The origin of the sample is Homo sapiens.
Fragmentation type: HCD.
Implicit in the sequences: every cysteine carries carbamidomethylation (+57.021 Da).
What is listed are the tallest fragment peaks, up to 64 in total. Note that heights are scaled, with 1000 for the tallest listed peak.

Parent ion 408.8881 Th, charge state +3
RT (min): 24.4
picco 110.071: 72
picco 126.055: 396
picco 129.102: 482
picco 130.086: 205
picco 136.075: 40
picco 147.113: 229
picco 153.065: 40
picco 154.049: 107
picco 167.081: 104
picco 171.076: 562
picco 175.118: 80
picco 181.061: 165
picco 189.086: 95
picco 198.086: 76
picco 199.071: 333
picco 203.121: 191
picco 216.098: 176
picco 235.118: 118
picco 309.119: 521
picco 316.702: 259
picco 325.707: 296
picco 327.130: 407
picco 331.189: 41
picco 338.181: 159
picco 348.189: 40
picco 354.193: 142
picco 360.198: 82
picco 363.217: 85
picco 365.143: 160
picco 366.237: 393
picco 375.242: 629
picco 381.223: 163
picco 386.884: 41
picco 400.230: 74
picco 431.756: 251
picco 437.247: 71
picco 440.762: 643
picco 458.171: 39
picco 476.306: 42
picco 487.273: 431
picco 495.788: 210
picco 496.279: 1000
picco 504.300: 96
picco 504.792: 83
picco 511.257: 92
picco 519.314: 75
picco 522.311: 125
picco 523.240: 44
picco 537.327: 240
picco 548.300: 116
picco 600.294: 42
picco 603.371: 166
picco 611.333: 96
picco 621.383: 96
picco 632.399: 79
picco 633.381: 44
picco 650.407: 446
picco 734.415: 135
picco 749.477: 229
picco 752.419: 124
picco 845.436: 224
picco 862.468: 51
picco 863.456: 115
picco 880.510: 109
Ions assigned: y1 (147.113); y3 (381.223); y4 (537.327); y5 (650.407); y5++ (325.707); y6 (749.477); y6++ (375.242); y7 (880.510); y7++ (440.762); y8++ (504.792); y1-H2O (129.102); y1-NH3 (130.086); y4-H2O (519.314); y5-NH3 (633.381); y8-NH3++ (496.279); b2-H2O (199.071); b3-H2O (327.130); b4-H2O (458.171); a2 (189.086); int(SQ-H2O) (198.086); int(SQ) (216.098); int(PH) (235.118); int(IRPH) (504.300); immonium H (110.071)
Proposed peptide: ESQMVIRPHK
Assignment confidence: almost certain, 99%
Modified residues: none | Calculated mass: 1223.6445 Da | Precursor mass error: -1.6 ppm | Bonds covered: 7 of 9 | Source protein: StAR-related lipid transfer protein 7, mitochondrial (STARD7, Q9NQZ5) | Order not shown by the fragments: E1-S2, P8-H9